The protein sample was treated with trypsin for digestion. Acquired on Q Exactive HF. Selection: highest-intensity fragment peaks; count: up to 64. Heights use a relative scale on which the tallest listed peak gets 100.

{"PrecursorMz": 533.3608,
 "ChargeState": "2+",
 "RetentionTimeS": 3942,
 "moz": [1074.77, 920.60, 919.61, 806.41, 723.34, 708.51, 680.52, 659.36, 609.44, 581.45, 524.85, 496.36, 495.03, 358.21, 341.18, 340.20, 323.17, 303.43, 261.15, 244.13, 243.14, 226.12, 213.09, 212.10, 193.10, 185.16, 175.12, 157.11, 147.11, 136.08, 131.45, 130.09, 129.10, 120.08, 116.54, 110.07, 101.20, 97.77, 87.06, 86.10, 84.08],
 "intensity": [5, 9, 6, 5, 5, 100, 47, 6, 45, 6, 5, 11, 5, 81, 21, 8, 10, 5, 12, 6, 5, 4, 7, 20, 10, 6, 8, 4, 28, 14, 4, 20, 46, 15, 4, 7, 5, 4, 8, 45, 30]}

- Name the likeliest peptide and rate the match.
  RLILLVPNK
Estimated confidence: 0.99

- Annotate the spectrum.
    708.51 b6
  358.21 y3
  680.52 a6
  129.10 y1-H2O
  86.10 imm(L/I)
  609.44 b5
  84.08 imm(K-NH3)
  147.11 y1
  341.18 y3-NH3
  212.10 internal-PN
  130.09 y1-NH3
  261.15 y2
  496.36 b4
  87.06 imm(N)
  340.20 y3-H2O
  581.45 a5
  919.61 b8
  244.13 y2-NH3
  524.85 prec-NH3^2+

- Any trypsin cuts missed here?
  Number missed: 1, directly after R1.